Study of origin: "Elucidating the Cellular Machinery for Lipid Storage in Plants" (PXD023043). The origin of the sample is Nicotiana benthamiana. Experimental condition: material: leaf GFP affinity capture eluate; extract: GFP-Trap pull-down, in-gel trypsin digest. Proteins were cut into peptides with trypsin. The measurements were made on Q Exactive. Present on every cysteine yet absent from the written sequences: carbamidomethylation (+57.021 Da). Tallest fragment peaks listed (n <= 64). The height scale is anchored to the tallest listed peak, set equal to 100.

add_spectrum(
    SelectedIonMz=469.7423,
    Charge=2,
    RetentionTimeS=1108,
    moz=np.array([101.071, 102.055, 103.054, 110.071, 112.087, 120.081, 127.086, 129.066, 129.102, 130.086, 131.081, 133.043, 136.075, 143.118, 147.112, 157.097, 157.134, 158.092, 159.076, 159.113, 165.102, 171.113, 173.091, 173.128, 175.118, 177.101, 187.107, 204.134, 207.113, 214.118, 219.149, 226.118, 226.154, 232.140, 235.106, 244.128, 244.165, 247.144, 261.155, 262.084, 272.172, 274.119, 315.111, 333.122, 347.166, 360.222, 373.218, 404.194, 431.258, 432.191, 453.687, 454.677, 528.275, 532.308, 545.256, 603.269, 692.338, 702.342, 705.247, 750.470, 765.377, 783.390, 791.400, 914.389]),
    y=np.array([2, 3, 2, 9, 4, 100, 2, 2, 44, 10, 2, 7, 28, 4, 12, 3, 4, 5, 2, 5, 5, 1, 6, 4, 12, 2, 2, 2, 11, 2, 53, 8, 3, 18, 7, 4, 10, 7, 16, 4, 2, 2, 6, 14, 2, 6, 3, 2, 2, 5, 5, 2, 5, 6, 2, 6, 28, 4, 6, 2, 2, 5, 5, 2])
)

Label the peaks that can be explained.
[(120.08, "imm(F)"), (219.15, "a2+"), (129.10, "y1-H2O+"), (692.34, "y6+"), (261.16, "y2+"), (333.12, "internal CTA"), (147.11, "y1+"), (130.09, "y1-NH3+"), (247.14, "b2+"), (133.04, "imm(C(cam))"), (315.11, "internal CTA-H2O"), (360.22, "y3+"), (532.31, "y5+"), (173.09, "internal TA"), (432.19, "internal VCTA"), (791.40, "y7+"), (244.13, "y2-NH3+"), (143.12, "internal AV-CO"), (262.08, "internal CT"), (214.12, "internal VN"), (431.26, "y4+"), (171.11, "internal AV")]

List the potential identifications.
FVCTAVNK - near certain

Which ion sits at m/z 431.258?
The signal at m/z 431.258 corresponds to y4+, namely the last 4 residues (AVNK), charge 1+.

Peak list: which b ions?
b2.

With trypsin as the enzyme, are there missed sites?
No site was missed.